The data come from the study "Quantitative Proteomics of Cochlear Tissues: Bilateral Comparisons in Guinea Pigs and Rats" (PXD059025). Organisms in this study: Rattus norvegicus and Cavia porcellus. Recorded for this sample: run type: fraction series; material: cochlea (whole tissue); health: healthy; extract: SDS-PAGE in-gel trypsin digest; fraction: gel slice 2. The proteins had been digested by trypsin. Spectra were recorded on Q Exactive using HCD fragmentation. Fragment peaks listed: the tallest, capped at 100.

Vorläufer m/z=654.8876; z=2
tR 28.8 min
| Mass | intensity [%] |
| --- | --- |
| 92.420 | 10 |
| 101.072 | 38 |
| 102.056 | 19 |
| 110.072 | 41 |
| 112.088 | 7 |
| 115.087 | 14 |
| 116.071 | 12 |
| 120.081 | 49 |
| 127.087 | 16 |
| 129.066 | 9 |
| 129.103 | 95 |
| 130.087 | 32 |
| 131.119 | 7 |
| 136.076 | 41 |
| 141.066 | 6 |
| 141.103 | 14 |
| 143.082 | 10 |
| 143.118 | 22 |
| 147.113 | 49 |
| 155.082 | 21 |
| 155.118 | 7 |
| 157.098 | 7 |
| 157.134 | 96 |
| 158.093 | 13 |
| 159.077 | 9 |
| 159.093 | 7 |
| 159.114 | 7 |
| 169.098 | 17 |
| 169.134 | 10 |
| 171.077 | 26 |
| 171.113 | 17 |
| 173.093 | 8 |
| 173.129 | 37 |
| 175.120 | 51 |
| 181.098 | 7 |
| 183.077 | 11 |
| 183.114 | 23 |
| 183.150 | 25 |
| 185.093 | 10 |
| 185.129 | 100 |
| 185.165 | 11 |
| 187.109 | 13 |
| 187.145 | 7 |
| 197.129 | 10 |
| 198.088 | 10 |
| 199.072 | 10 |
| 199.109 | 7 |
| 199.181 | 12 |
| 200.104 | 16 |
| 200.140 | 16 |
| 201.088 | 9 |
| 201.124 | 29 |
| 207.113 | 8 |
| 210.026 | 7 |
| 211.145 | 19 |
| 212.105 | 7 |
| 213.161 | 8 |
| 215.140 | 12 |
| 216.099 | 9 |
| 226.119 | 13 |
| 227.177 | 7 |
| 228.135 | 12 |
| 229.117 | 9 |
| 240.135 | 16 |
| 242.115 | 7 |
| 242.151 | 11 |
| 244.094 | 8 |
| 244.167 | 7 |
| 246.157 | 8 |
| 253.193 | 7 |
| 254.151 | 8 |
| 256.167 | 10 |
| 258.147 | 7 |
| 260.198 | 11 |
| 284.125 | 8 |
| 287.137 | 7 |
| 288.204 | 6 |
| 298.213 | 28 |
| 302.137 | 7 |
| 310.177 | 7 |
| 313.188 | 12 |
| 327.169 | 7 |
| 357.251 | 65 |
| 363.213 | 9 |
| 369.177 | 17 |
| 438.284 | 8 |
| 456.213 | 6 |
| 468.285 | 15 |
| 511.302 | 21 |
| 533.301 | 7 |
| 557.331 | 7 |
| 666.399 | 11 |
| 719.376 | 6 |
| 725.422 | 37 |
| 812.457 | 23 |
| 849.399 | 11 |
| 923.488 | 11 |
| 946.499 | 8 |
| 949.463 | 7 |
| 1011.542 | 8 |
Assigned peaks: 147.113 -> y1 +K, 260.198 -> y2 +L, 357.251 -> y3 +P, 557.331 -> y5 +AE, 725.422 -> y7 +PA, 363.213 -> y7++, 812.457 -> y8 +S, 1011.542 -> y10 +AQ, 185.129 -> b2 +AI, 298.213 -> b3 +L, 129.103 -> y1-H2O, 130.087 -> y1-NH3, 468.285 -> y4-H2O, 923.488 -> y9-NH3, 157.134 -> a2, 240.135 -> internal PAA, 287.137 -> internal AQS, 313.188 -> internal LAQ, 327.169 -> internal SPAA, 369.177 -> internal PAAE, 101.072 -> immonium Q, 102.056 -> immonium E
Ranked matches: {"AILAQSPAAEPLK": "very strong, 99%"}
Molecular formula: C59H101N15O18
Explained intensity: 41%
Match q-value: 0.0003
Source protein: Laminin subunit beta-1 (LAMB1, A0A286X8W2)
Organism: Cavia porcellus
Precursor neutral mass: 1307.761 Da
Order not shown by the fragments: A1-I2, A4-Q5, P7-A8, A9-E10